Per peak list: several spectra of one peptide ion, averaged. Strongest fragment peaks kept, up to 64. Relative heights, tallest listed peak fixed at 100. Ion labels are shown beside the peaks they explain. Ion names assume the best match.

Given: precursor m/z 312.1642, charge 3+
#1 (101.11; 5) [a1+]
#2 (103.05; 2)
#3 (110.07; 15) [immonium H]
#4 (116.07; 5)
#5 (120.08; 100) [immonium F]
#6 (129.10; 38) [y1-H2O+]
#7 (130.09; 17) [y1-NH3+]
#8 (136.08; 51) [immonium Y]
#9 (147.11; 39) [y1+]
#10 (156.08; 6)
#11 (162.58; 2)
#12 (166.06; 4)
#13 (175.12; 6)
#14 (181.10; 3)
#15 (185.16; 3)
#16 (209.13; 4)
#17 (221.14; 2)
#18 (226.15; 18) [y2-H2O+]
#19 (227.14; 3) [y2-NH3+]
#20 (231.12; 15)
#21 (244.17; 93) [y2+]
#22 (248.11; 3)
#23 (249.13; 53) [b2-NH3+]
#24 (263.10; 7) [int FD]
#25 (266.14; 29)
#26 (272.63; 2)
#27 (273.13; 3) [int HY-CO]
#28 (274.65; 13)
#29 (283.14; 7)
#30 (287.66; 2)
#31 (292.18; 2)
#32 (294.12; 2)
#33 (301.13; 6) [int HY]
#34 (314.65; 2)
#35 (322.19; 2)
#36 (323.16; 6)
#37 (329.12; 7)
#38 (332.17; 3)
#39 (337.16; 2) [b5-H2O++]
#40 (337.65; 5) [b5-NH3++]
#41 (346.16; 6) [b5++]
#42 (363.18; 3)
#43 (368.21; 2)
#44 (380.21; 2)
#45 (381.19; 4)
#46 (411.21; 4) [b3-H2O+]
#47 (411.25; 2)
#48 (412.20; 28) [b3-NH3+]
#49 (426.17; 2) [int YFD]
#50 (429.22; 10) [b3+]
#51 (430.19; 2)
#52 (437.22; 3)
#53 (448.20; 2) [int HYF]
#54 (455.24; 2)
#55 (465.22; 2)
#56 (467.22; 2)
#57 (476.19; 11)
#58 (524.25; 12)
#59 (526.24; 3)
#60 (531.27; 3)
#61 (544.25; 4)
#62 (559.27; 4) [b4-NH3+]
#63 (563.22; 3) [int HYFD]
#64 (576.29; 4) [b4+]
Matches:
  KHYFDPK, firm
Modifications: none
Intensity explained: 74%
Cleavages seen: 4 of 6
Species: Escherichia coli
Stretches of unproven order: K1-Y3

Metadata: This sample is of Escherichia coli origin. The experiment used HCD for fragmentation.